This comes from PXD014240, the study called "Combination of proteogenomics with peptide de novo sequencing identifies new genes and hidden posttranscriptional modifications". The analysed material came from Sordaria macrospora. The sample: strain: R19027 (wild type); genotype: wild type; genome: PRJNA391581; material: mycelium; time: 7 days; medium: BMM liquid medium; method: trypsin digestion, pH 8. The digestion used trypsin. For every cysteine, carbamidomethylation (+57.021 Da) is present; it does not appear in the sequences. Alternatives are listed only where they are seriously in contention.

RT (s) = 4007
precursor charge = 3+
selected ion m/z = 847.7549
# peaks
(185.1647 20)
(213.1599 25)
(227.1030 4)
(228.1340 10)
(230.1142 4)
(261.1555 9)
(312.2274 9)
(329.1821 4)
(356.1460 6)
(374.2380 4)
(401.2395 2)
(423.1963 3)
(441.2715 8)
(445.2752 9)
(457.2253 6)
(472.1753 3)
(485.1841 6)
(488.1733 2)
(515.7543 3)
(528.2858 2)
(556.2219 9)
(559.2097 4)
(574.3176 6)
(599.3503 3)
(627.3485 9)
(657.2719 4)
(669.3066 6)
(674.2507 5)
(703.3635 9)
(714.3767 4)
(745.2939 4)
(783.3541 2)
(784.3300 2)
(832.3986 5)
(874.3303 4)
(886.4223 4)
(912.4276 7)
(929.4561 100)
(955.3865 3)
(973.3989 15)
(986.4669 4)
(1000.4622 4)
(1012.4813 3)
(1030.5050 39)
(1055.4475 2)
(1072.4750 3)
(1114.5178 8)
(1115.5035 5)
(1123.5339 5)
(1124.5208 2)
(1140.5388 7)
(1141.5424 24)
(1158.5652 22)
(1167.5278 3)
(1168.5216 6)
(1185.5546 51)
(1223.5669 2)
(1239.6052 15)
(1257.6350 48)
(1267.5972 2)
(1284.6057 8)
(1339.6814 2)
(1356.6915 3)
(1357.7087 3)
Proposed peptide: LVVEWSGDGGNAVVQTPEEEALNK
Assignment confidence: 0.99
PTMs: none | Monoisotopic mass: 2540.2395 Da | Precursor error: +1.3 ppm | Explained intensity: 87% | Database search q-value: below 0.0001 | Species: Sordaria macrospora
Ions assigned: [(929.4561, "y8"), (1185.5546, "b12"), (1257.6350, "y11"), (1030.5050, "y9"), (213.1599, "b2"), (1141.5424, "y10-NH3"), (1158.5652, "y10"), (185.1647, "a2"), (1239.6052, "y11-H2O"), (228.1340, "int(VQ)"), (703.3635, "y6"), (261.1555, "y2"), (627.3485, "b5"), (312.2274, "b3"), (556.2219, "int(PEEEA)"), (445.2752, "y4"), (441.2715, "b4"), (1284.6057, "b13"), (1114.5178, "b11"), (1140.5388, "y10-H2O"), (912.4276, "y8-NH3"), (669.3066, "int(PEEEAL)"), (574.3176, "y5"), (1168.5216, "b12-NH3"), (485.1841, "int(PEEE)"), (356.1460, "int(PEE)"), (832.3986, "y7"), (1115.5035, "y21++"), (227.1030, "int(PE)"), (374.2380, "y3"), (714.3767, "b6"), (329.1821, "int(VQT)"), (1000.4622, "b10"), (886.4223, "b8"), (230.1142, "int(QT)"), (1167.5278, "b12-H2O"), (515.7543, "y9++"), (599.3503, "a5"), (1012.4813, "y9-H2O"), (1356.6915, "y12"), (1267.5972, "b13-NH3"), (1339.6814, "y12-NH3")]